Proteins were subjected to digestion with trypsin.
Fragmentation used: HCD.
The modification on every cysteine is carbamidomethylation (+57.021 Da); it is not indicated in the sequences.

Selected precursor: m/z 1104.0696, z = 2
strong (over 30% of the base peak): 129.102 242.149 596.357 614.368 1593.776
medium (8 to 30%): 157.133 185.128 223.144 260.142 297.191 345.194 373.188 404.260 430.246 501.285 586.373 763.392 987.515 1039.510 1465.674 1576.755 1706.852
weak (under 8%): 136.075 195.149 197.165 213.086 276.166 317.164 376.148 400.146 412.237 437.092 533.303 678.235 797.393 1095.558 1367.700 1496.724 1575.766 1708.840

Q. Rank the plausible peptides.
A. ALGMKLPETNLFETEETRK
Est. probability: 99%

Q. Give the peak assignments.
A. 1593.776 = y13, 614.368 = b6, 242.149 = b3, 596.357 = b6-H2O, 129.102 = y1-H2O, 1706.852 = y14, 373.188 = b4, 501.285 = b5, 185.128 = b2, 763.392 = y6, 260.142 = int MK, 157.133 = a2, 345.194 = a4, 586.373 = a6, 1039.510 = y8, 404.260 = y3, 430.246 = int LGMK, 1576.755 = y13-NH3, 1095.558 = parent-NH3^2+, 797.393 = y13^2+, 317.164 = int GMK, 533.303 = y4, 1496.724 = y12, 1575.766 = y13-H2O

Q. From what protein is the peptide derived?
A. Lysine--tRNA ligase (KARS1, Q15046), residues 403 to 421.

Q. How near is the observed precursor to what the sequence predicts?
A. From the calculated m/z, 1104.0725, an error of -2.6 ppm follows.

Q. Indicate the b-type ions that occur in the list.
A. b2, b3, b4, b5 and b6.